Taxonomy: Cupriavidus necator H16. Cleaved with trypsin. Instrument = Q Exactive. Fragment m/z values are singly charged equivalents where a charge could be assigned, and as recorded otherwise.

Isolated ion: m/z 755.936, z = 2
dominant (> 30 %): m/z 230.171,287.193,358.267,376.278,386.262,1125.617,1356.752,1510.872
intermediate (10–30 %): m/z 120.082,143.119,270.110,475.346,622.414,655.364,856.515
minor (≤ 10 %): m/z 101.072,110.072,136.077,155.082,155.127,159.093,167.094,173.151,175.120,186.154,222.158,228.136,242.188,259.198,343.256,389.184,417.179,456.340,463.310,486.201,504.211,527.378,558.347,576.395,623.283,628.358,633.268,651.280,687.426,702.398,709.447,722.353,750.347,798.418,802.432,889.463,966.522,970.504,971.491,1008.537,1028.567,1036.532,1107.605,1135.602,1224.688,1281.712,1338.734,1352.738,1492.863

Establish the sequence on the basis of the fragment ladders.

Precursor m/z 755.936 at 2+ works out to 1509.857 Da neutral mass.

y-ion series, C-terminus onward, starting at 19.018 (water plus a proton):
y1 376.278: +357.260 = K(+229.16)
y2 475.346: +99.068 = V
y3 622.414: +147.068 = F
y4 709.447: +87.033 = S
y5 856.515: +147.068 = F
y7 1028.567: +172.052 = a gap that could be D + G
y8 1125.617: +97.050 = P
y9 1224.688: +99.071 = V
Interval from the last y ion to the full peptide (MH+): 286.18 = G with the terminal +229.16

b ions: N-terminus first, starting mass one proton (1.007):
b1 287.193: +286.186 = G with the terminal +229.16
b2 386.262: +99.069 = V
b(n) 655.364: +269.102 = an open gap
b(n) 802.432: +147.068 = F
b(n) 889.463: +87.031 = S
b(n) 1036.532: +147.069 = F
b(n) 1135.602: +99.070 = V
From the final b ion to the full peptide (MH+, water subtracted): 357.25 = K(+229.16)

Reading, N- to C-terminus: (+229.16)-GVP[172.052 Da]FSFVK(+229.16) (unresolved stretches are given as masses).

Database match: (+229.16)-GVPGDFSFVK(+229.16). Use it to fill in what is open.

172.052 Da is GD, whose residues add up to 172.048.
The whole peptide comes to 1509.860 Da, against 1509.857 measured.

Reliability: confident
Marked peaks:
ion	m/z
y1	376.278
y2	475.346
y3	622.414
y4	709.447
y5	856.515
y7	1028.567
y8	1125.617
y9	1224.688
b1	287.193
b2	386.262
b5	655.364
b6	802.432
b7	889.463
b8	1036.532
b9	1135.602
y8-H2O	1107.605
a1	259.198
a2	358.267
a8	1008.537
precursor	1510.872
internal-PG	155.082
internal-PGD	270.110
internal-PGDF	417.179
internal-PGDFS	504.211
internal-PGDFSF	651.280
Imm-F	120.082
intact tag	230.171